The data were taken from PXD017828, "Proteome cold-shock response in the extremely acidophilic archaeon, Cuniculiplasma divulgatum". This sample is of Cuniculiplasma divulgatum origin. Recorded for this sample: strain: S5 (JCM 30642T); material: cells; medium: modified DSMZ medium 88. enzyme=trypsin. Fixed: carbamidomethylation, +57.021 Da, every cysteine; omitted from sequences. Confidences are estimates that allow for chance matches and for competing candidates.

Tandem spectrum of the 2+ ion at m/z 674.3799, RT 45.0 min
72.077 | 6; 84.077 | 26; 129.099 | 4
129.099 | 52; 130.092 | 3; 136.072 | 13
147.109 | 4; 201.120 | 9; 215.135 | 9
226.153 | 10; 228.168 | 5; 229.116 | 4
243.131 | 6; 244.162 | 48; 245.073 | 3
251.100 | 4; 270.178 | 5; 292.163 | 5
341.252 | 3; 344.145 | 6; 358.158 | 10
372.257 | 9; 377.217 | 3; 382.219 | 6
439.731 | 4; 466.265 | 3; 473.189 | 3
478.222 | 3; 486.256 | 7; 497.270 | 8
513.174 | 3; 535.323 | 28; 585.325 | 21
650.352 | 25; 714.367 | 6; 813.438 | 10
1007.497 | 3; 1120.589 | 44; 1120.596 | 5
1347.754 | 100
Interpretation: VKLEDLDYKPK [99%]
Formula: C62H102N14O19 | Calculated monoisotopic mass: 1346.7446 Da | Mass error: +0.5 ppm | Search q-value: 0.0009 | Protein match: Zinc-containing ferredoxin (CPM_0273, A0A1N5SNY9) | Organism: Cuniculiplasma divulgatum | Observed mass: 1346.745 Da | Order not fixed by the main ion series: V1-K2
Fragment annotation: 147.11: y1; 244.16: y2; 372.26: y3; 535.32: y4; 650.35: y5; 382.22: y6++; 439.73: y7++; 1007.50: y8; 1120.59: y9; 228.17: b2; 341.25: b3; 585.33: b5; 813.44: b7; 226.15: y2-H2O; 344.15: internal DLD; 358.16: internal LED; 486.26: internal KLED; 136.07: imm(Y)